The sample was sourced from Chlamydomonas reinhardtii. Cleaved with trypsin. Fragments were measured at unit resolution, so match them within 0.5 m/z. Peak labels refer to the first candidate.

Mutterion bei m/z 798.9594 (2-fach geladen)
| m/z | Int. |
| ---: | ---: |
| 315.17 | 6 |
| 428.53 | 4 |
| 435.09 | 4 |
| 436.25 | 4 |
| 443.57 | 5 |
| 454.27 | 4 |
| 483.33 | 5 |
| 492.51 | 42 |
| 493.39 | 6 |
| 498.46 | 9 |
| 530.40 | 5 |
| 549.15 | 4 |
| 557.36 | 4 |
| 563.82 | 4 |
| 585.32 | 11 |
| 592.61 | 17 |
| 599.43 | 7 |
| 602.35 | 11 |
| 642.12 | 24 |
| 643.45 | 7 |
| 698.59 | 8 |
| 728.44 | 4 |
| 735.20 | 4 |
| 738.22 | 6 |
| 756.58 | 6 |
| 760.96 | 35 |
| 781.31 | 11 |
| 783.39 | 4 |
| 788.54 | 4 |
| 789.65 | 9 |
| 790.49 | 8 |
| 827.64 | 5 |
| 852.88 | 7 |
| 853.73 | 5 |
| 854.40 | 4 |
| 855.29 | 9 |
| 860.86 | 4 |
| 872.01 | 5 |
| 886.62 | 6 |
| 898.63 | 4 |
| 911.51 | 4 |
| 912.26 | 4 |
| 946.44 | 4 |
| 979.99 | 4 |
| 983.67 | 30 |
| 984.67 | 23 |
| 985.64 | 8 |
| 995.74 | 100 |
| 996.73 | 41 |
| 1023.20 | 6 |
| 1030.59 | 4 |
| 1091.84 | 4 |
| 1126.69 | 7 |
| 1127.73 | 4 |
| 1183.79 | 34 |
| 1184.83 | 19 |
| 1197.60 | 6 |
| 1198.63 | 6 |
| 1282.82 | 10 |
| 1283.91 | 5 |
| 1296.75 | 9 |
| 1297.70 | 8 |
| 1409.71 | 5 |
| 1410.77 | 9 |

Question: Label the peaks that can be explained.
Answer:
ion	m/z
y4+	530.40
y5+	643.45
y6+	756.58
y7+	827.64
y8+	898.63
y9+	995.74
y9++	498.46
y10+	1126.69
y11+	1183.79
y11++	592.61
y12+	1282.82
y12++	642.12
y13++	698.59
b3+	315.17
b6+	602.35
b5-NH3+	454.27
b6-NH3+	585.32
y9+ M+1	996.73
y10+ M+1	1127.73
y11+ M+1	1184.83
y12+ M+1	1283.91

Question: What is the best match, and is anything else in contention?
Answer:
* SNIVGMPAALLLNKR | 99%

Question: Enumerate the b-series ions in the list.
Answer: b3 and b6.

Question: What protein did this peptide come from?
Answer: Uncharacterized protein (CHLRE_17g698450v5, A0A2K3CNR2), residues 194 to 208.

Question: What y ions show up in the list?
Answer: y4, y5, y6, y7, y8, y9, y10, y11, y12 and y13.